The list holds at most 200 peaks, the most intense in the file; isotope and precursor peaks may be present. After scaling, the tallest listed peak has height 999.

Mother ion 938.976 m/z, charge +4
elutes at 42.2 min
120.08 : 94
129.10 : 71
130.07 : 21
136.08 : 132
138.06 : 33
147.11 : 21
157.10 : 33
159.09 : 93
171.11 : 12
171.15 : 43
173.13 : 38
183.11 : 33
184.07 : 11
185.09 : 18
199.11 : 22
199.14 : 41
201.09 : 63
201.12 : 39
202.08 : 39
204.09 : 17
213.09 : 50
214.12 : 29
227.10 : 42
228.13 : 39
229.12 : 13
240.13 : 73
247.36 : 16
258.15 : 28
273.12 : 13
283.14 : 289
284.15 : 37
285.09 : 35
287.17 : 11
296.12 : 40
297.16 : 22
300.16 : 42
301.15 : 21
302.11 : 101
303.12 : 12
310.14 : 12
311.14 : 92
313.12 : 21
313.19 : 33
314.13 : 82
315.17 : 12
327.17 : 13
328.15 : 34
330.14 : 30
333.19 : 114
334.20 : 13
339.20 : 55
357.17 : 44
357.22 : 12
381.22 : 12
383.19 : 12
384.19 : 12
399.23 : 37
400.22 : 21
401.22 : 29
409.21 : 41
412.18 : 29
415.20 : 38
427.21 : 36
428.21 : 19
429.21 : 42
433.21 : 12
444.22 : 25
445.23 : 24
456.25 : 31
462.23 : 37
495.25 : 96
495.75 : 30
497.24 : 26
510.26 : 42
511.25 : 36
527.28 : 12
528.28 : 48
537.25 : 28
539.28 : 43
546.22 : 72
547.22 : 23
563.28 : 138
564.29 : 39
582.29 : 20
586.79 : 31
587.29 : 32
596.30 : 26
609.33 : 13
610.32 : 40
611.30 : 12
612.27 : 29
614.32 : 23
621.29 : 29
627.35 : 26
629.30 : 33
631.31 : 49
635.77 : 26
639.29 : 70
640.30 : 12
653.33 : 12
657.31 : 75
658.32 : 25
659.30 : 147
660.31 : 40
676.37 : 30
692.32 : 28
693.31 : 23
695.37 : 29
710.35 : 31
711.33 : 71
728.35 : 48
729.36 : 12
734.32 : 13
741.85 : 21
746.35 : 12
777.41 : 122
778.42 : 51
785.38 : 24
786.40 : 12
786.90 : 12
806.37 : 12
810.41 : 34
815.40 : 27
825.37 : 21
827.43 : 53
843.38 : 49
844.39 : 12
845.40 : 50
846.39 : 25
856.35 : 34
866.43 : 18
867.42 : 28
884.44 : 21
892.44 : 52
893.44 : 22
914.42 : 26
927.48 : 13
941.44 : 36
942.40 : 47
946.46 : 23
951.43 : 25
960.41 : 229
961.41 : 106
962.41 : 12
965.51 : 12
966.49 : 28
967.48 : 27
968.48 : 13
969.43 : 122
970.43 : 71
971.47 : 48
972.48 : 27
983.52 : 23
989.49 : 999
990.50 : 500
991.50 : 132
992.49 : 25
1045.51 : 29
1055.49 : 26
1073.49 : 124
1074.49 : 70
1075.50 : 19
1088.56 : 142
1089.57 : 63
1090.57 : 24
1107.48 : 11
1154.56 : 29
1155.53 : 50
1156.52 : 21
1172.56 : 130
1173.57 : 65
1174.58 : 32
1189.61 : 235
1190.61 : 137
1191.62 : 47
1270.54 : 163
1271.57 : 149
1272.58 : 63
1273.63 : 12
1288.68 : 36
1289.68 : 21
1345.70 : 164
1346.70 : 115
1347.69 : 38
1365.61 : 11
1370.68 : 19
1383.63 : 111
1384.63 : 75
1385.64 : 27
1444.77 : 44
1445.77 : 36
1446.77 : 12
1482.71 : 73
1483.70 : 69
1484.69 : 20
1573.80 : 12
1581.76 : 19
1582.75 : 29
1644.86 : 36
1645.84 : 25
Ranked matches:
- YFPETW[+31.9898]IWDLVVVNSAGVAEVGVTVPDTITEWK	85%
Calculated mass: 3751.8661 Da
Intensity explained: 66%
Cleavages seen: 22 of 32
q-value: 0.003
Protein match: Alpha-2-macroglobulin (A2M, P01023)
Protein positions: 734-766
Observed mass: 3751.875 Da
Peak identities: 120.08 is imm(F); 129.10 is y_1-H2O; 136.08 is imm(Y); 147.11 is y_1; 157.10 is int. GV; 159.09 is imm(W); 171.11 is int. VA; 171.15 is int. VV-CO; 173.13 is int. VT-CO; 183.11 is int. VT-H2O; 185.09 is int. PD-CO; 199.11 is int. PE-CO; 199.14 is int. VV; 201.09 is int. AE; 201.12 is int. VT; 202.08 is int. NS; 213.09 is int. PD; 214.12 is int. VN; 227.10 is int. PE; 228.13 is int. AGV; 229.12 is int. DL; 240.13 is int. GVT-H2O; 258.15 is int. GVT; 273.12 is int. NSA; 283.14 is a_2; 284.15 is a_2 13C; 296.12 is int. PDT-H2O; 300.16 is int. VAE; 301.15 is int. VNS; 302.11 is int. WD; 303.12 is int. WD 13C; 310.14 is int. PET-H2O; 311.14 is b_2; 313.19 is int. VVN; 314.13 is int. PDT; 328.15 is int. PET; 330.14 is int. NSAG; 333.19 is y_2; 334.20 is y_2 13C; 399.23 is int. VAEV; 415.20 is int. IWD; 433.21 is int. TW[+31.9898]I; 444.22 is y_3-H2O; 445.23 is int. TITE; 462.23 is y_3; 495.25 is y_8 2+; 495.75 is y_8 2+ 13C; 546.22 is int. PETW[+31.9898]; 547.22 is int. PETW[+31.9898] 13C; 563.28 is y_4; 564.29 is y_4 13C; 657.31 is int. PDTITE; 658.32 is int. PDTITE 13C; 659.30 is int. PETW[+31.9898]I; 660.31 is int. PETW[+31.9898]I 13C; 676.37 is y_5; 777.41 is y_6; 778.42 is y_6 13C; 856.35 is b_6; 892.44 is y_7; 893.44 is y_7 13C; 927.48 is y_18-H2O 2+; 941.44 is a_7; 951.43 is b_7-H2O; 969.43 is b_7; 970.43 is b_7 13C; 971.47 is y_8-H2O; 972.48 is y_8-H2O 13C; 989.49 is y_8; 990.50 is y_8 13C; 991.50 is y_8 13C2; 1088.56 is y_9; 1089.57 is y_9 13C; 1090.57 is y_9 13C2; 1189.61 is y_10; 1190.61 is y_10 13C; 1191.62 is y_10 13C2; 1270.54 is b_9; 1288.68 is y_11; 1289.68 is y_11 13C; 1345.70 is y_12; 1346.70 is y_12 13C; 1347.69 is y_12 13C2; 1365.61 is b_10-H2O; 1383.63 is b_10; 1384.63 is b_10 13C; 1385.64 is b_10 13C2; 1444.77 is y_13; 1445.77 is y_13 13C; 1446.77 is y_13 13C2; 1482.71 is b_11; 1483.70 is b_11 13C; 1573.80 is y_14; 1581.76 is b_12; 1644.86 is y_15

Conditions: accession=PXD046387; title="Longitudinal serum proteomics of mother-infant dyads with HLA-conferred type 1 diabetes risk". The sample originates from Homo sapiens. Protease used: trypsin. Note that the data were acquired on Q Exactive HF with HCD fragmentation.